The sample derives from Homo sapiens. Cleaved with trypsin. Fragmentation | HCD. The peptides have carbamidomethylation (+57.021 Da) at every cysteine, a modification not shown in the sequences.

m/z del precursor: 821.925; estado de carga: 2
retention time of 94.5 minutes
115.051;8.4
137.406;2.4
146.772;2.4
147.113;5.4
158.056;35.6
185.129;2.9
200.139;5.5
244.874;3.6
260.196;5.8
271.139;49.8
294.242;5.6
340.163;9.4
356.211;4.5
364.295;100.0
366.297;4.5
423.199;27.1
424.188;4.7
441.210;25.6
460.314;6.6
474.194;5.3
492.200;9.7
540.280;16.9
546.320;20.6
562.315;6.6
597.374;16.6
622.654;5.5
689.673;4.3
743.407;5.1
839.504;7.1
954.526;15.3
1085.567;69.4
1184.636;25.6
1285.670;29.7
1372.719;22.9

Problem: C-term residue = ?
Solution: Lysine, written K.

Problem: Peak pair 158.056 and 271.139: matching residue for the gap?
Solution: Here the gap is 113.083, a match for leucine or isoleucine (L/I) with its residue mass of 113.084.

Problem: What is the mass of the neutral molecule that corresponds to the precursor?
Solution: 1641.835 Da [(m/z − 1.00728) × 2].

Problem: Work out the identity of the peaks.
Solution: 147.113 y1+, 260.196 y2+, 460.314 y4+, 597.374 y5+, 839.504 y7+, 954.526 y8+, 1085.567 y9+, 1184.636 y10+, 1285.670 y11+, 1372.719 y12+, 743.407 y13++, 158.056 b1+, 271.139 b2+, 340.163 b3-H2O+, 441.210 b4-H2O+, 540.280 b5-H2O+

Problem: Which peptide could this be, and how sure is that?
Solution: (+43.01)-NLSTVMDEIHTVLK
Match confidence: high, 99%
Runners-up: none in contention

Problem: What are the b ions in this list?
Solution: b1 and b2.

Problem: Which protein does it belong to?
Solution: Cell division cycle and apoptosis regulator protein 1 (CCAR1, Q8IX12), residues 1117 to 1130.

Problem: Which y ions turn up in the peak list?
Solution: y1, y2, y4, y5, y7, y8, y9, y10, y11, y12 and y13.

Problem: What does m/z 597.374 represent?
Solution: m/z 597.374 is due to y5+, that is, the last 5 residues (HTVLK), charge 1+.